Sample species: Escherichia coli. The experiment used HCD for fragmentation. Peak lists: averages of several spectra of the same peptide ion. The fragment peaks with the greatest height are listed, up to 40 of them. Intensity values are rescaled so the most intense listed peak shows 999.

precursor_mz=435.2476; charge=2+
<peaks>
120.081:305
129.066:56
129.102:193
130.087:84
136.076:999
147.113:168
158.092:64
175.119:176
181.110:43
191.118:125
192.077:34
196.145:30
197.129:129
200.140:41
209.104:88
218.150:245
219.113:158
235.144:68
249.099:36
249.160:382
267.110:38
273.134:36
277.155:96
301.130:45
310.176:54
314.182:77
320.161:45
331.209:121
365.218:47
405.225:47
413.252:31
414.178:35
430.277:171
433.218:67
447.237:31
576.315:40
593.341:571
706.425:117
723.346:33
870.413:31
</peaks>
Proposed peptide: YLYVGVR, probability 99%
Modifications: none
Calculated mass: 868.4807 Da
Protein: 6-phosphogluconolactonase (pgl, P52697)
Location: 49-55
Protein's organism: Escherichia coli
Residues the ladder does not order: G5-V6
Explained peaks:
175.119,y_1
331.209,y_3
430.277,y_4
593.341,y_5
706.425,y_6
277.155,b_2
158.092,y_1-NH3
314.182,y_3-NH3
413.252,y_4-NH3
576.315,y_5-NH3
249.160,a_2
320.161,int. YVG
136.076,Imm-Y